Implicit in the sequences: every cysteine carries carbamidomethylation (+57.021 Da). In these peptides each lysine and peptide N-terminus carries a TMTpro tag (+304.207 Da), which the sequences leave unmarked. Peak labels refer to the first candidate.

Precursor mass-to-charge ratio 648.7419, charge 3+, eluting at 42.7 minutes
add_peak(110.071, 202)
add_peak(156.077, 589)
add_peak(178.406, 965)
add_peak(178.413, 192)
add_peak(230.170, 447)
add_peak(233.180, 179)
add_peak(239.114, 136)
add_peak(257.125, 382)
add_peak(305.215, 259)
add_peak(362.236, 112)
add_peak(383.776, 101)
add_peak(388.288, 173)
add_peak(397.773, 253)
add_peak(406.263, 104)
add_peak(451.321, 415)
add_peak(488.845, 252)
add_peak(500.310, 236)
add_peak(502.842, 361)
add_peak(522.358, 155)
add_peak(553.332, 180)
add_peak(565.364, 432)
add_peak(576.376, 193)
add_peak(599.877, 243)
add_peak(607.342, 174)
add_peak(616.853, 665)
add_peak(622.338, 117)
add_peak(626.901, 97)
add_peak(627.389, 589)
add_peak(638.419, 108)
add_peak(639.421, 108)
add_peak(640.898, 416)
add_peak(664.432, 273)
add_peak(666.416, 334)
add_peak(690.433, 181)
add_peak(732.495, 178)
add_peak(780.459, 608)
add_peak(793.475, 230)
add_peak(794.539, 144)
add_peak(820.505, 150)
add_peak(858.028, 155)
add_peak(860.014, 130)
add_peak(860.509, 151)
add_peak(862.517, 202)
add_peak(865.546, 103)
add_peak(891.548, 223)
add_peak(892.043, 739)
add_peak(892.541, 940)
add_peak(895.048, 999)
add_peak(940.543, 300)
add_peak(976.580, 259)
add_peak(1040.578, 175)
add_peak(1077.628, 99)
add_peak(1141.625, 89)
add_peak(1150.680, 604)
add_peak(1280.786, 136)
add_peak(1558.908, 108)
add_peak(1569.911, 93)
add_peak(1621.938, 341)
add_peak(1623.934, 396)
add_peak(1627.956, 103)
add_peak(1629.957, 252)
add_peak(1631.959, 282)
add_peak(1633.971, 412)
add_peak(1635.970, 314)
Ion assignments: y(1) +K at 451.32 | y(2) +N at 565.36 | y(3) +V at 664.43 | y(4) +E at 793.48 | y(5) +F at 940.54 | y(7) +PI at 1150.68 | b(1) +G at 362.24 | b(2) +K at 794.54 | b(2)++ at 397.77 | b(4)++ +PI at 502.84 | b(5)++ +F at 576.38 | b(6) +E at 1280.79 | b(6)++ at 640.90 | b(7)++ +V at 690.43 | whole tag at 305.22
Possible sequences: {"GKPIFEVNK": 0.99}
Precursor error: +0.7 ppm | Share of listed intensity explained: 23% | Bond coverage: 7 of 8 | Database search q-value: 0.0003 | From protein: SCY1-like protein 2 (SCYL2, Q6P3W7) | Position in protein: 263-271 | Organism: Homo sapiens | Precursor neutral mass: 1943.204 Da | Order not fixed by the main ion series: P3-I4

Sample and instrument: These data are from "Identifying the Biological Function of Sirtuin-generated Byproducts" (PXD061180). Sampled organism(s): Homo sapiens. Recorded for this sample: strain: HCT116; material: cell lysate; extract: soluble fraction after 48-58 °C heat gradient; multiplexed treatments: water control, O-acetyl-ADP-ribose, ADP-ribose, nicotinamide, NAD, AMP (1 mM each). Proteins were subjected to digestion with trypsin. Precursors were fragmented using HCD; instrument: Orbitrap Fusion Lumos.